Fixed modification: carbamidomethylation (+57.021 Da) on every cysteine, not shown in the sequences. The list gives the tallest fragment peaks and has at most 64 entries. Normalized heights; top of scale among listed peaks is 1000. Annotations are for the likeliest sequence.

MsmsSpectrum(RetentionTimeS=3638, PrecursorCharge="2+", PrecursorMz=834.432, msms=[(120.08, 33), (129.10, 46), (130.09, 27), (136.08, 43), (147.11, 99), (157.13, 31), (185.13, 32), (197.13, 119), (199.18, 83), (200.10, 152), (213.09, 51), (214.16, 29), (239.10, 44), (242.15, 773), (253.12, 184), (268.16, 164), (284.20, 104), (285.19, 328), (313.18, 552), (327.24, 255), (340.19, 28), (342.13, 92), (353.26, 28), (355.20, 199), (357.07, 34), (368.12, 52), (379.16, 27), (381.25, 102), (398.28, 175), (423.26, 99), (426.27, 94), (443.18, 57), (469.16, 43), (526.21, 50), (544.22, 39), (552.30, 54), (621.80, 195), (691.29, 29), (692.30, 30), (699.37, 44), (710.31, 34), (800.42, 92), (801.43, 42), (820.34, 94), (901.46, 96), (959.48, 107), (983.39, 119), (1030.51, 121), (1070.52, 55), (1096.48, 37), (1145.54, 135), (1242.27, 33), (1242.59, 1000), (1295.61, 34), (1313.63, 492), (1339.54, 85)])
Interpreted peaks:
* 147.11 = y1
* 423.26 = y3
* 552.30 = y4
* 699.37 = y5
* 800.42 = y6
* 901.46 = y7
* 1030.51 = y8
* 1145.54 = y9
* 1242.59 = y10
* 621.80 = y10 2+
* 1313.63 = y11
* 242.15 = b3
* 426.27 = b5
* 129.10 = y1-H2O
* 130.09 = y1-NH3
* 1295.61 = y11-H2O
* 214.16 = a3
* 398.28 = a5
* 157.13 = internal-IA-CO
* 185.13 = internal-IA
* 213.09 = internal-PD
* 284.20 = internal-GLI
* 342.13 = internal-PDE
* 443.18 = internal-PDET
* 544.22 = internal-PDETT
* 691.29 = internal-PDETTF
* 120.08 = Imm-F
* 136.08 = Imm-Y
Top hit: AGLIAPDETTFEYIK
Match probability: 99%
Next best: none in contention
Modifications: none; Elemental formula: C77H118N16O25; Monoisotopic mass: 1666.8454 Da; Intensity explained: 57%; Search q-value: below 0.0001; Protein: 3-isopropylmalate dehydratase large subunit (leuC, Q57AZ0); Taxon: Brucella abortus; Observed mass: 1666.849 Da; Order not fixed by the main ion series: A1-L3, Y13-I14

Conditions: Taxonomy: Brucella abortus. Conditions of this sample: strain: 104-M; material: cells. Protein digestion was performed with trypsin. The measurements were made on Q Exactive.